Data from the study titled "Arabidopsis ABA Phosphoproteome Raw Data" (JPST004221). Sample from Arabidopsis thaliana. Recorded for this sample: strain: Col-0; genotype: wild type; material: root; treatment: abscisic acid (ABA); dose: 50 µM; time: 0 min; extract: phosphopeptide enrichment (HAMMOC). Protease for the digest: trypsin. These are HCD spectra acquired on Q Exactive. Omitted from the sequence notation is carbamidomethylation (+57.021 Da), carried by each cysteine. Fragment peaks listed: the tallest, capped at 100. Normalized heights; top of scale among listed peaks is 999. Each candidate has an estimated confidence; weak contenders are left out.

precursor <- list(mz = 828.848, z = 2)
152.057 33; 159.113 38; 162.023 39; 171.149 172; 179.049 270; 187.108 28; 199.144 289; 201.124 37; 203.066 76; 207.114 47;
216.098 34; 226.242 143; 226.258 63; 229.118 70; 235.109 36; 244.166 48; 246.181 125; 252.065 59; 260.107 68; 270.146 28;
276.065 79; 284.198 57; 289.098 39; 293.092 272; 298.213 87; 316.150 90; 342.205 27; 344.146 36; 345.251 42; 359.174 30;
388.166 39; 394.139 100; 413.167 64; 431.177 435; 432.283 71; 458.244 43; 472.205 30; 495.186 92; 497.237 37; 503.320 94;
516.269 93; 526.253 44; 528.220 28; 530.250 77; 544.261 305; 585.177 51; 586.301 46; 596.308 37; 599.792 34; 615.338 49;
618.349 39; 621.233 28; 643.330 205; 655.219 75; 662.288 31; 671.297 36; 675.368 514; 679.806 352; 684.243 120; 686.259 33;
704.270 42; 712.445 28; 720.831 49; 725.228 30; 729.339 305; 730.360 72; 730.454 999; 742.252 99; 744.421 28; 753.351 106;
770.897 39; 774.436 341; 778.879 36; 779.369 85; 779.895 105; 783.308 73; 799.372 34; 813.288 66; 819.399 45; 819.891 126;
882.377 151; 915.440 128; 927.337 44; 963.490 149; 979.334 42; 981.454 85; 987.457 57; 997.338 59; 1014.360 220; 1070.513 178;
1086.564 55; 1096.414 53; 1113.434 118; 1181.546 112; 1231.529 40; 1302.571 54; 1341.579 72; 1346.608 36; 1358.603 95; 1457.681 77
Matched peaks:
179.049	y1 +C
293.092	y2 +N
394.139	y3 +T
495.186	y4 +T
655.219	y5 +C
742.252	y6 +S
813.288	y7 +A
927.337	y8 +N
1014.360	y9 +S
1113.434	y10 +V
203.066	b2 +SD
316.150	b3 +L
431.177	b4 +D
544.261	b5 +I
643.330	b6 +V
730.360	b7 +S
915.440	b9 +NA
276.065	y2-NH3
725.228	y6-NH3
997.338	y9-NH3
1096.414	y10-NH3
413.167	b4-H2O
526.253	b5-H2O
516.269	a5
615.338	a6
342.205	int(LDI)
344.146	int(DLD)
Best match: SDLDIVSNASCTTNC (confidence 0.99)
Modified residues: only the fixed ones
Theoretical neutral mass: 1655.6767 Da
Bonds covered: 13 of 14
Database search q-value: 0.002
Observed mass: 1655.681 Da
Peptide ends: one end was not made by the enzyme
Stretches of unproven order: S1-D2